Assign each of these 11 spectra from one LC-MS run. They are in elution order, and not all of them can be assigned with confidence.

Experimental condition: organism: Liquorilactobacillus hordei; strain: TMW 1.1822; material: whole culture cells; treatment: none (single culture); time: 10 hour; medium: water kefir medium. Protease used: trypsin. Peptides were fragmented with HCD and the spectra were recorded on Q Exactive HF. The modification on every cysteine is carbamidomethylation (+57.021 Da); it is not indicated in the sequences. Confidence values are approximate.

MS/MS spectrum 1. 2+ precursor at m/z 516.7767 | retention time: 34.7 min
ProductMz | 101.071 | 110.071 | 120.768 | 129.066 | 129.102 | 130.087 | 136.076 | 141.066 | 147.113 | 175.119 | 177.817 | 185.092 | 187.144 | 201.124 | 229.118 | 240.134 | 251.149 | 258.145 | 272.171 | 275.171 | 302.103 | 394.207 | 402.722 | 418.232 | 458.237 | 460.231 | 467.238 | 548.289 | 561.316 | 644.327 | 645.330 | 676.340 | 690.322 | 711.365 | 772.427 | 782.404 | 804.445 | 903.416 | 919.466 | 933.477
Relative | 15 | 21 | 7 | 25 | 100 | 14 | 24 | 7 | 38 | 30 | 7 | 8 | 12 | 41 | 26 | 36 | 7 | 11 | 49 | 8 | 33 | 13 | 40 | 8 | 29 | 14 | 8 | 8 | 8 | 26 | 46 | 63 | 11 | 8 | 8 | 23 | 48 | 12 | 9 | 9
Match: VEKDTVWR
Estimated confidence: strong
Precursor error: -1.1 ppm | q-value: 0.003
Fragment assignments: [(676.340, "y5"), (804.445, "y6"), (201.124, "a2"), (402.722, "y6(2+)"), (175.119, "y1"), (458.237, "y7-H2O(2+)"), (229.118, "b2"), (394.207, "y6-NH3(2+)"), (933.477, "y7"), (561.316, "y4"), (467.238, "y7(2+)")]

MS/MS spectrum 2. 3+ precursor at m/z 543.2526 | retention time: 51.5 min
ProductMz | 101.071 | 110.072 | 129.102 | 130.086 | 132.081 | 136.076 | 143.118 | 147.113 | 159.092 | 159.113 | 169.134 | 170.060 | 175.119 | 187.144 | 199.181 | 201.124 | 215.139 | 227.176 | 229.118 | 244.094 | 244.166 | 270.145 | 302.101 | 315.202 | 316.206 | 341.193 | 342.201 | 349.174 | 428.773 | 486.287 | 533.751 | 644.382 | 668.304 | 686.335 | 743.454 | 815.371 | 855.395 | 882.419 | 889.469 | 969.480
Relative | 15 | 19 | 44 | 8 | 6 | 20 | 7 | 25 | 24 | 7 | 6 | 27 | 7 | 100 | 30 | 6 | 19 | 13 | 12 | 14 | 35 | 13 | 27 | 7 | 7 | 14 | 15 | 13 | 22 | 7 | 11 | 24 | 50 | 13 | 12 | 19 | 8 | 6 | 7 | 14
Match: unidentified

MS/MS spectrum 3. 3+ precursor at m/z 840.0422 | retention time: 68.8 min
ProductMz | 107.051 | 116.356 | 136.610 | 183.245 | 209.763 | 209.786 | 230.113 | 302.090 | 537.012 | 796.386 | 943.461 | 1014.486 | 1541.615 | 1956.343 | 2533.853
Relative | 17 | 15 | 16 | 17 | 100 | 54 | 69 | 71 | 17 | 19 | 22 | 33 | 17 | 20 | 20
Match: CKSEIENGTNNEQAFSELEYR
Estimated confidence: weak
Fragment assignments: [(1014.486, "y8"), (943.461, "y7"), (796.386, "y6")]

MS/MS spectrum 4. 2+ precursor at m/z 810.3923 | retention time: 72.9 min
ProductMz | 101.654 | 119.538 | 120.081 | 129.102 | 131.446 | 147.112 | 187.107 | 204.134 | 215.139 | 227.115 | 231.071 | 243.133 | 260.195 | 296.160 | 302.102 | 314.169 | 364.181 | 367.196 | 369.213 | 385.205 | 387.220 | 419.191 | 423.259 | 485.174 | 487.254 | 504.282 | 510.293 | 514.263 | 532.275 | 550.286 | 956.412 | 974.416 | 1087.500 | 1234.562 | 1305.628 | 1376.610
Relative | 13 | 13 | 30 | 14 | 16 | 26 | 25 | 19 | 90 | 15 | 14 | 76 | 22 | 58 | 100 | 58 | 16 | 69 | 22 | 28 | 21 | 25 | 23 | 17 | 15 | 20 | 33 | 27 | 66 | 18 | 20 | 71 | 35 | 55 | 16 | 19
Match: unassigned

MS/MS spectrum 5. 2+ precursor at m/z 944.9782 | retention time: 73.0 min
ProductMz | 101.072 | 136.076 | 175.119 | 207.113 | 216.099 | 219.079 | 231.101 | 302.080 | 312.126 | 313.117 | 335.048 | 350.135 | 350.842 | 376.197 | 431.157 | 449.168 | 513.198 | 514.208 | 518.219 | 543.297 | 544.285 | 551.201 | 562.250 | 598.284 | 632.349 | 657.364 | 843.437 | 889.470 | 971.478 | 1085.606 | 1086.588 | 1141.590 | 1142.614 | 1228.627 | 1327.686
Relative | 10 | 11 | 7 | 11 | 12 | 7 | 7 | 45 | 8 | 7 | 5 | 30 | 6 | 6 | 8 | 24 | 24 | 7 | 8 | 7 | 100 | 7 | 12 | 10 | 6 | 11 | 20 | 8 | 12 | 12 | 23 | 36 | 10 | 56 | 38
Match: no reliable match

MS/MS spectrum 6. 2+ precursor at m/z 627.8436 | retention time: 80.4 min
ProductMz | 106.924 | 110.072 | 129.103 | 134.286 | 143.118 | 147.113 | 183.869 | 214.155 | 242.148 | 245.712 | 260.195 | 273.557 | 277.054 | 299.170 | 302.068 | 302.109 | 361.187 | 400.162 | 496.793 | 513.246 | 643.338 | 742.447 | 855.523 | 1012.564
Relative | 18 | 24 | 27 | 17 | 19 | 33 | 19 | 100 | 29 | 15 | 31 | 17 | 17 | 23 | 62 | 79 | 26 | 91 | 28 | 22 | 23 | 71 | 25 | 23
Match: DFHINPATVLK
Estimated confidence: strong
Precursor error: -3.3 ppm | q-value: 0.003
Fragment assignments: [(400.162, "b3"), (742.447, "y7"), (147.113, "y1"), (260.195, "y2"), (496.793, "y9(2+)"), (129.103, "y1-H2O"), (855.523, "y8"), (110.072, "H immonium"), (513.246, "b4")]

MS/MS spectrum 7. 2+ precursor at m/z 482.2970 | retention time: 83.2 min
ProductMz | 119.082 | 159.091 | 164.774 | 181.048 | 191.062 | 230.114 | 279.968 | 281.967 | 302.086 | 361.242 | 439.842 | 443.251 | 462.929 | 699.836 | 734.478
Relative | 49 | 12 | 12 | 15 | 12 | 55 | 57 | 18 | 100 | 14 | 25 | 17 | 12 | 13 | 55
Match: TQFLLLTK
Estimated confidence: very weak
Fragment assignments: [(734.478, "y6"), (230.114, "b2"), (361.242, "y3")]

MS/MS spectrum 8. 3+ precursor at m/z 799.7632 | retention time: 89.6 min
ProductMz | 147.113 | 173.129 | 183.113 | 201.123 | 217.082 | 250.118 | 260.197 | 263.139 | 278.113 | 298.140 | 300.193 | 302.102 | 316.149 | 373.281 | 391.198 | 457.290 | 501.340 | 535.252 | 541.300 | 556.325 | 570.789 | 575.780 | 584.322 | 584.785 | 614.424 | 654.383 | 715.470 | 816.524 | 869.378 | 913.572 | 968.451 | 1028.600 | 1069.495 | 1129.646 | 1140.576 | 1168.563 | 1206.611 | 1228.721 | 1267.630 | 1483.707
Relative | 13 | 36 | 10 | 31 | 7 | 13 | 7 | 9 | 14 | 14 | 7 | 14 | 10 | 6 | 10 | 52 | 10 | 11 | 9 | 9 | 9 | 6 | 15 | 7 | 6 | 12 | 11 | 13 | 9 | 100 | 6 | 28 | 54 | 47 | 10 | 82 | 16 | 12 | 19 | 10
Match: unassigned
Part of the spectrum fits: TVVFHPSDEGVVTDPTTLQIIK, 3+, precursor 799.43. Ions: y1 147.113, b2 201.123, y2 260.197, b3 300.193, y3 373.281, y4 501.340, b5 584.322, y5 614.424, y6 715.470, y7 816.524, y8 913.572, y9 1028.600, b10 1069.495, y10 1129.646, b11 1168.563, y11 1228.721, b12 1267.630, b14 1483.707

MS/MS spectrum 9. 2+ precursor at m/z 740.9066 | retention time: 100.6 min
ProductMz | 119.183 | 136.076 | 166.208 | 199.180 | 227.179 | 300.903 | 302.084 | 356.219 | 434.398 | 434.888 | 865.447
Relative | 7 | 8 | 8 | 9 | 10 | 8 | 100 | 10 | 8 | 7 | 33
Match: LLELFPTVGYNSK
Estimated confidence: moderate
Fragment assignments: [(865.447, "y8"), (356.219, "b3"), (227.179, "b2"), (199.180, "a2"), (136.076, "Y immonium")]

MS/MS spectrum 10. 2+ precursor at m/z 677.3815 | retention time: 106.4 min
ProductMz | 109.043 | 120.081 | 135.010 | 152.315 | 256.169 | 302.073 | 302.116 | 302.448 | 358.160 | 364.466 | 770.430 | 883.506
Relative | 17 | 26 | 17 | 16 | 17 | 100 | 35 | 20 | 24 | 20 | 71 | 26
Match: EDLILWVPNVR
Estimated confidence: moderate
Fragment assignments: [(770.430, "y6"), (883.506, "y7"), (358.160, "b3")]

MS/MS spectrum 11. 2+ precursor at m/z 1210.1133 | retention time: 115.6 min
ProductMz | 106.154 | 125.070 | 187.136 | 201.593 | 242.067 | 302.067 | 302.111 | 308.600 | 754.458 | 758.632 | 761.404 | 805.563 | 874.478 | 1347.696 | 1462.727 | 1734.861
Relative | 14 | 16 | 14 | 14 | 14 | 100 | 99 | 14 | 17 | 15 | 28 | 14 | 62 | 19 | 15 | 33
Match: VSGLTNLCLNCVDVLTGLDEVK
Estimated confidence: weak
Fragment assignments: [(874.478, "y8"), (1734.861, "y15"), (761.404, "y7"), (1347.696, "y12")]